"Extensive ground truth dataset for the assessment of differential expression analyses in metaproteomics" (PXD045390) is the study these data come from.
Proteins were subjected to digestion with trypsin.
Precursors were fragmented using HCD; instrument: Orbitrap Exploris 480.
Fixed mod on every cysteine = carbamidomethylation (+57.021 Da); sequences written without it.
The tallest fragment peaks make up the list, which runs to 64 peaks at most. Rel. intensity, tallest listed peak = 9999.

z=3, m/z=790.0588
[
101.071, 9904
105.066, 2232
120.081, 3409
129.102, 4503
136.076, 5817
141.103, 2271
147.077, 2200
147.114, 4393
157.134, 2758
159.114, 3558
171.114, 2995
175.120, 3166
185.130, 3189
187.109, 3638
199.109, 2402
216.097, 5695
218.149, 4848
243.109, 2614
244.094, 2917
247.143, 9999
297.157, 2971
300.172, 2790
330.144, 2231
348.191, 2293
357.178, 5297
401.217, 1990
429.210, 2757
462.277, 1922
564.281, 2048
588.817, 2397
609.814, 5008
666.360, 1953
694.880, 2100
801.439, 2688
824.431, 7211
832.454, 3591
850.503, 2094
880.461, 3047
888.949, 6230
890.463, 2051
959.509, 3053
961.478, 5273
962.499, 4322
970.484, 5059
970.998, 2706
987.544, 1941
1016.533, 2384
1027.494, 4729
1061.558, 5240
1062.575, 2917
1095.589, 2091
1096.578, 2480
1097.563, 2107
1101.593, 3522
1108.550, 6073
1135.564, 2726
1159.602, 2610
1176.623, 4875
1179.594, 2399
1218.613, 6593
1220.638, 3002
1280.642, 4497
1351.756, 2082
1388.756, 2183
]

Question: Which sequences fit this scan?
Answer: VSQNYEASTSTVNHFLQMLAK [99%]

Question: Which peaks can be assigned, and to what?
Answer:
101.07  immonium Q
824.43  y15^2+
888.95  y16^2+
136.08  immonium Y
961.48  y17-18^2+
970.48  y17^2+
218.15  y2
1027.49  y18^2+
129.10  y1-18
147.11  y1
187.11  b2
159.11  a2
1101.59  y9
120.08  immonium F
297.16  b3-18
429.21  b4
330.14  internal-SQN
1388.76  y12
694.88  y12^2+
401.22  a4
987.54  y8
462.28  y4

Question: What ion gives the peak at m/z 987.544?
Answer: At m/z 987.544 the ion is y8, which denotes the last 8 residues (HFLQMLAK), charge 1+.

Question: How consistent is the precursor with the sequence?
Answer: Calculated m/z 790.0582 implies an error of +0.7 ppm.

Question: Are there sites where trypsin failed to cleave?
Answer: No site was missed.